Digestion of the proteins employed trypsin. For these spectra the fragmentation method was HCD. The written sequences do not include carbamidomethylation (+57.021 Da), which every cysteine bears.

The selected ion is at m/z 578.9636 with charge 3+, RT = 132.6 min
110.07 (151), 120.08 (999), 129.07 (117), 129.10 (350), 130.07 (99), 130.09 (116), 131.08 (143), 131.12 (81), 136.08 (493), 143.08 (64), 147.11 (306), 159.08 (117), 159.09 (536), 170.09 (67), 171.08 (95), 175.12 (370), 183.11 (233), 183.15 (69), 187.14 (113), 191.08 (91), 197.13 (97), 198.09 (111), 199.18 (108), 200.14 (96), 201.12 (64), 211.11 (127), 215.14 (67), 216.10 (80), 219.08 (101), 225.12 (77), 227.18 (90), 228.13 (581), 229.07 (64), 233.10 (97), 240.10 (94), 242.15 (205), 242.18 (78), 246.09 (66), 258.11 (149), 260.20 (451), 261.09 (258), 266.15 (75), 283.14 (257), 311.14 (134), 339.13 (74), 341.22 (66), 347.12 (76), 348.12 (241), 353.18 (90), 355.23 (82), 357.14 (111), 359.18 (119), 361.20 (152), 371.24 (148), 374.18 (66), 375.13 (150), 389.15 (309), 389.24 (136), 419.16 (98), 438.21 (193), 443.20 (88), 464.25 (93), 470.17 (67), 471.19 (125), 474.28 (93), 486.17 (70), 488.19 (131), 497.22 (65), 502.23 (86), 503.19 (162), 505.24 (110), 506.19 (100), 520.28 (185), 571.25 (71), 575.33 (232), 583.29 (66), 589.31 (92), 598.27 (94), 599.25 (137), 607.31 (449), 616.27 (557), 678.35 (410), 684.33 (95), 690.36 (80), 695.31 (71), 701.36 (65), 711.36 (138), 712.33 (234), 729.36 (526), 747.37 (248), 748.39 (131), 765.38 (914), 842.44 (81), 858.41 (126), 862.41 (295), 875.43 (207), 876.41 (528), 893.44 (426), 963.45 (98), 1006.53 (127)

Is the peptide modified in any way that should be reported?
No, nothing to report.

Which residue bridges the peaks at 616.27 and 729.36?
Gap 113.09: leucine or isoleucine (L/I), residue mass 113.08.

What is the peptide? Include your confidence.
LNMEQLLQSASMELK
Estimated probability: 0.99

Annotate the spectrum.
129.10 → y1-H2O
130.09 → y1-NH3
131.08 → SA-CO internal
147.11 → y1
159.08 → SA internal
191.08 → SM-CO internal
198.09 → QS-H2O internal
199.18 → LL-CO internal
200.14 → a2
211.11 → b2-NH3
216.10 → QS internal
219.08 → SM internal
227.18 → LL internal
228.13 → b2
233.10 → ME-CO internal
240.10 → EQ-H2O internal
242.15 → QL internal
242.18 → y2-H2O
246.09 → NM internal
258.11 → EQ internal
260.20 → y2
261.09 → ME internal
348.12 → SME internal
355.23 → QLL internal
359.18 → b3
374.18 → MEL internal
375.13 → NME internal
389.15 → MEQ internal
389.24 → y3
419.16 → ASME internal
438.21 → y8-H2O^2
471.19 → b4-NH3
502.23 → MEQL internal
503.19 → NMEQ internal
520.28 → y4
589.31 → y5-H2O
598.27 → b5-H2O
599.25 → b5-NH3
607.31 → y5
616.27 → b5
678.35 → y6
701.36 → a6
711.36 → b6-H2O
712.33 → b6-NH3
729.36 → b6
747.37 → y7-H2O
765.38 → y7
842.44 → b7
875.43 → y8-H2O
876.41 → y8-NH3
893.44 → y8
1006.53 → y9

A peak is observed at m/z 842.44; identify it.
At m/z 842.44: b7, corresponding to the first 7 residues (LNMEQLL), charge 1+.

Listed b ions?
b2, b3, b5, b6 and b7.

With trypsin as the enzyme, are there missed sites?
None were missed.

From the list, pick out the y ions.
y1, y2, y3, y4, y5, y6, y7, y8 and y9.